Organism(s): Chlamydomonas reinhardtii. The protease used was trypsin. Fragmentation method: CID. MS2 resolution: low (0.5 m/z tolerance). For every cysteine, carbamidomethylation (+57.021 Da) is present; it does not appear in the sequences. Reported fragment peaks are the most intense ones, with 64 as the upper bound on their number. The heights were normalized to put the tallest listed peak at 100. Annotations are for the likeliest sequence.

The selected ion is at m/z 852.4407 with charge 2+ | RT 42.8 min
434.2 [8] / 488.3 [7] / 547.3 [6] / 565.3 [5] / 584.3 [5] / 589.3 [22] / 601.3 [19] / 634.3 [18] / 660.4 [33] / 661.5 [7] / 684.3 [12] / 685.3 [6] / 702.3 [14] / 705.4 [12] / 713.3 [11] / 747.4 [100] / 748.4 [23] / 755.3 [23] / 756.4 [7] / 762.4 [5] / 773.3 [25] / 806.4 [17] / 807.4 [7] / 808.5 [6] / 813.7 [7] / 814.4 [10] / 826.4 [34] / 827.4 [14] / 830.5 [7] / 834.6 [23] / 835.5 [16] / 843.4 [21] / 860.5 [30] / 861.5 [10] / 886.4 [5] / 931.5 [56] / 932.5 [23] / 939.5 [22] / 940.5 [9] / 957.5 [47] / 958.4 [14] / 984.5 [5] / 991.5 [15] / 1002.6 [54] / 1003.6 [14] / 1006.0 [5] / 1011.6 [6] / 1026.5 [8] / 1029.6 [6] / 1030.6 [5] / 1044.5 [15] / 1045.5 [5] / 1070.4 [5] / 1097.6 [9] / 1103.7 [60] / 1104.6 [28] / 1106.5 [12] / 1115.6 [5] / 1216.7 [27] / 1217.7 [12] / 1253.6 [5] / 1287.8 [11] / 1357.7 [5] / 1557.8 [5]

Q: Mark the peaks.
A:
  488.3 b5
  584.3 b6-NH3
  589.3 y5
  601.3 b6
  660.4 y6
  661.5 y6 isotope
  684.3 b7-H2O
  702.3 b7
  747.4 y7
  748.4 y7 isotope
  755.3 b8-H2O
  773.3 b8
  826.4 b9-H2O
  843.4 prec-H2O²⁺
  860.5 y8
  861.5 y8 isotope
  931.5 y9
  932.5 y9 isotope
  939.5 b10-H2O
  940.5 b10-H2O isotope
  957.5 b10
  958.4 b10 isotope
  984.5 y10-H2O
  1002.6 y10
  1003.6 y10 isotope
  1026.5 b11-H2O
  1044.5 b11
  1045.5 b11 isotope
  1097.6 b12-H2O
  1103.7 y11
  1104.6 y11 isotope
  1115.6 b12
  1216.7 y12
  1217.7 y12 isotope
  1287.8 y13
  1357.7 b14

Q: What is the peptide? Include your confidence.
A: AGCQALTAAISANQSLK
Reliability: very strong